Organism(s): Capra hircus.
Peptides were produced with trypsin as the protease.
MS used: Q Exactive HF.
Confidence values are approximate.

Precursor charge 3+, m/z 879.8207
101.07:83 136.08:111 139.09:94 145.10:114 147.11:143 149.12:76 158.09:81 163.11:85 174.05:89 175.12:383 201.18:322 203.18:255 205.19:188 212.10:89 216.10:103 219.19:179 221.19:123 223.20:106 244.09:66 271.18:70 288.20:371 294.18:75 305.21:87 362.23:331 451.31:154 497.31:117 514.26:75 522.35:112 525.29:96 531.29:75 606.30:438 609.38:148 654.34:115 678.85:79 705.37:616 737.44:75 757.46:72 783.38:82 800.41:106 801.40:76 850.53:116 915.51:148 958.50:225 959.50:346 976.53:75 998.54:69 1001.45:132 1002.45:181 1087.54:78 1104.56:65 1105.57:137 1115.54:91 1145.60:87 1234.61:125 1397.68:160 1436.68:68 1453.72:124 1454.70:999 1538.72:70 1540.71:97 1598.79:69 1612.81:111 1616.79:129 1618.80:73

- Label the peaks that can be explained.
  451.31 -> y1 +K(+304.21); 522.35 -> y2 +A; 609.38 -> y3 +S; 737.44 -> y4 +Q; 850.53 -> y5 +L; 362.23 -> b1 +(+304.21)-G; 606.30 -> b3 +ED; 705.37 -> b4 +V; 915.51 -> b6 +PL; 1145.60 -> b8 +TE; 998.54 -> b7-H2O; 101.07 -> Imm-Q; 305.21 -> cleaved tag

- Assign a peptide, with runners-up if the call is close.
  * (+304.21)-GEDVPLTEQTVSQVLQSAK(+304.21) 99%